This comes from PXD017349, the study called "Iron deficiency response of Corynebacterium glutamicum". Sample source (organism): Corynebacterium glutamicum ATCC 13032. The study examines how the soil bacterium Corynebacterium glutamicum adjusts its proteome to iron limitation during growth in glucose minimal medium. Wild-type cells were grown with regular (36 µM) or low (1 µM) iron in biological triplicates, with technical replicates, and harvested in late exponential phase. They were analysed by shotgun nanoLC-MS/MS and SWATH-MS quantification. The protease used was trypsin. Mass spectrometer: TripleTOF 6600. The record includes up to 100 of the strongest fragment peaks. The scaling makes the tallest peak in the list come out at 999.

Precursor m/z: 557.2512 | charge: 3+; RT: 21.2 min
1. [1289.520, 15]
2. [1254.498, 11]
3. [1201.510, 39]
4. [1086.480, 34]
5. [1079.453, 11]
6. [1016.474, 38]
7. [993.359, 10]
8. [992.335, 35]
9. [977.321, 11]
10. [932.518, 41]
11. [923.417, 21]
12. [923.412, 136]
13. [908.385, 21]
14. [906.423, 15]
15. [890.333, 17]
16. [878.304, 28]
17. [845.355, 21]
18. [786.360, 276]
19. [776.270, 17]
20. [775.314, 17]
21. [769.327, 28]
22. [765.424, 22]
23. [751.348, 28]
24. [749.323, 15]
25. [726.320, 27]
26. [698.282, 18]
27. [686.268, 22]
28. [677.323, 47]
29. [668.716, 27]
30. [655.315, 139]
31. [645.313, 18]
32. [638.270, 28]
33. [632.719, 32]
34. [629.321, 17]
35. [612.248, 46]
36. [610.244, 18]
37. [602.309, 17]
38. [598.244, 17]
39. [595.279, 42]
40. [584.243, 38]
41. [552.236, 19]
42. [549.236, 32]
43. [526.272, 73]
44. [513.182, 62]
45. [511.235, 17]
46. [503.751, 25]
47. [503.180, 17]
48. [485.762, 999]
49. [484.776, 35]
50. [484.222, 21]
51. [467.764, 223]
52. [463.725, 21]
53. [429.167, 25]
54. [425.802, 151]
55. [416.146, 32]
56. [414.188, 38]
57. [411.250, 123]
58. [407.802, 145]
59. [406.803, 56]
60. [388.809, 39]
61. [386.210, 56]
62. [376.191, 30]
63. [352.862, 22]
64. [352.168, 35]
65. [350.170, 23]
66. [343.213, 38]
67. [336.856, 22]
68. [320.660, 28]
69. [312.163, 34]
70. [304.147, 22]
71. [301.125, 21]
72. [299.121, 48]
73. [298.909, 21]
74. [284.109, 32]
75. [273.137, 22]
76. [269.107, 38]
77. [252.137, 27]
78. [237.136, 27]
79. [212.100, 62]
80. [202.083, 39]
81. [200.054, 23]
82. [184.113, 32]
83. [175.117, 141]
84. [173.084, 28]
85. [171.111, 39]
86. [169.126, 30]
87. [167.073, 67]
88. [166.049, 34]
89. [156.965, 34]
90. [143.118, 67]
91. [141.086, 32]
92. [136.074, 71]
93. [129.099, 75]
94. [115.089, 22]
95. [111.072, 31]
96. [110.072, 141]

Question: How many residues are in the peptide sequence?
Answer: 14 amino acid residues.

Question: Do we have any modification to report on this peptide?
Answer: None to report.

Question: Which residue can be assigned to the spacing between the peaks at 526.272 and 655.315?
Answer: The interval measures 129.043 and matches glutamate (E), residue mass 129.043.

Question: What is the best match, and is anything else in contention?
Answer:
  VAPNSDYHMEDVHR	0.99

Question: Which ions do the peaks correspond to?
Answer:
  110.072 imm(H)
  136.074 imm(Y)
  143.118 a_2
  171.111 b_2
  175.117 y_1
  411.250 y_3
  526.272 y_4
  655.315 y_5
  769.327 y_6-NH3
  786.360 y_6
  923.417 y_7
  1086.480 y_8
  1201.510 y_9

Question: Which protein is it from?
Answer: Dihydroxy-acid dehydratase (ilvD, Q8NQZ9), residues 316 to 329.